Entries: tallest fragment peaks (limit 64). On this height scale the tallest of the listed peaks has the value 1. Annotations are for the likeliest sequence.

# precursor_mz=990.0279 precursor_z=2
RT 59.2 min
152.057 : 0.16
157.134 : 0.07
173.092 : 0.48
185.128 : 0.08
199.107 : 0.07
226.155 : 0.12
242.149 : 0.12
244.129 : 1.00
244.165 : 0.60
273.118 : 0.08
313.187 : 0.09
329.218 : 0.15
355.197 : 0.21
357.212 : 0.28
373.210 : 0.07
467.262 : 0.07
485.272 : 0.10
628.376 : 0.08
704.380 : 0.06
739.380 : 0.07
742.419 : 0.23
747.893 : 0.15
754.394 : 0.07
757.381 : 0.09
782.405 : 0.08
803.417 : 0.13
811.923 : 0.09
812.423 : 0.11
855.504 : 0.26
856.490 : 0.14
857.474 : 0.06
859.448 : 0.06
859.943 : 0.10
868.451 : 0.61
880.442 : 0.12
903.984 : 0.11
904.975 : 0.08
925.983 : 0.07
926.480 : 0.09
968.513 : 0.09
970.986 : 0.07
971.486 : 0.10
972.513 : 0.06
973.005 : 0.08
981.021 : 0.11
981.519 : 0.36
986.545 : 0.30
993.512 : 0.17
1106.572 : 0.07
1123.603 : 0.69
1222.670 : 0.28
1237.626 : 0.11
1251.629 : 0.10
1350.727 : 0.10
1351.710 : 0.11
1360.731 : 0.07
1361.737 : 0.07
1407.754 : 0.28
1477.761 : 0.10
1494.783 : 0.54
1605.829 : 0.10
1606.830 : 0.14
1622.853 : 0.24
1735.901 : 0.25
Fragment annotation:
244.165 → y2 +PK
373.210 → y3 +E
628.376 → y5 +RV
742.419 → y6 +N
855.504 → y7 +I
986.545 → y8 +M
1123.603 → y9 +H
1222.670 → y10 +V
1350.727 → y11 +Q
1407.754 → y12 +G
704.380 → y12^2
1494.783 → y13 +S
747.893 → y13^2
1622.853 → y14 +Q
811.923 → y14^2
903.984 → y16^2 +AL
173.092 → b2 +TA
244.129 → b3 +A
357.212 → b4 +L
485.272 → b5 +Q
757.381 → b8 +SGQ
993.512 → b10 +VH
1237.626 → b12 +MI
754.394 → b14^2 +NR
1735.901 → b16 +VE
868.451 → b16^2
226.155 → y2-H2O
355.197 → y3-H2O
1106.572 → y9-NH3
1477.761 → y13-NH3
1605.829 → y14-NH3
803.417 → y14-NH3^2
467.262 → b5-H2O
739.380 → b8-H2O
859.448 → b16-H2O^2
859.943 → b16-NH3^2
329.218 → a4
981.021 → parent-H2O^2
981.519 → parent-NH3^2
157.134 → int. AL-CO
185.128 → int. AL
242.149 → int. LQ
273.118 → int. QSG
313.187 → int. ALQ
812.423 → y14^2 isotope
1606.830 → y14-NH3 isotope
Peptide call: TAALQSGQVHMINRVEPK
How sure: 99%
Close rivals: none
Elemental formula: C84H143N27O26S
Precursor mass error: -0.3 ppm
Intensity explained: 86%
Cleavages seen: 15 of 17
From protein: Peptide/nickel/opine uptake family ABC transporter, periplasmic substrate-binding protein (SPO2995, Q5LP55)
Location: 281-298
Precursor neutral mass: 1978.041 Da

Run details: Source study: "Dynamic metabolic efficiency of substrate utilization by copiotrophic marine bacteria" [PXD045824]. Species listed for the study: Alteromonas macleodii and Ruegeria pomeroyi DSS-3. The sample: strain: DSS-3; material: cells; medium: glucose + acetate. Digestion enzyme: trypsin. Source instrument: Orbitrap Fusion.